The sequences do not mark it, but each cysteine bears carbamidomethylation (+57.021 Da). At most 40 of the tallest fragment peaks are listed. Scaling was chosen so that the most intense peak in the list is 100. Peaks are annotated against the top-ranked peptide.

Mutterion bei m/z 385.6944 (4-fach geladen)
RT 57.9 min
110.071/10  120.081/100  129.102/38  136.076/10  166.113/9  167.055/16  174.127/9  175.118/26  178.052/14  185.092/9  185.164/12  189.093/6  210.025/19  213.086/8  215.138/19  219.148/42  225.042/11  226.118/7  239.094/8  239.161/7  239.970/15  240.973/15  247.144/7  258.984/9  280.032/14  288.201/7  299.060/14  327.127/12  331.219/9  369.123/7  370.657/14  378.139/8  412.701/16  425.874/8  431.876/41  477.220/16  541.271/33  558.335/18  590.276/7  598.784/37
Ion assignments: y1+ (175.118) | y2+ (331.219) | y2++ (166.113) | y7++ (412.701) | y8++ (477.220) | y9++ (541.271) | y10++ (598.784) | y11+++ (431.876) | b2+ (247.144) | y10-NH3++ (590.276) | a2+ (219.148) | int(PD-CO) (185.092) | int(PD) (213.086) | Imm-F (120.081)
Sequence: FVPDKEFSGSDRR
Confidence: 0.99
Other candidates: none close
PTMs: none
Calculated mass: 1538.7478 Da
Mass error: +0.5 ppm
Bonds covered: 7 of 12
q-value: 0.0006
Organism: Homo sapiens
Residues the ladder does not order: F1-V2, F7-D11

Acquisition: The study covers Homo sapiens and Mus musculus. The peptides result from digestion with trypsin. Note that the instrument was Q Exactive.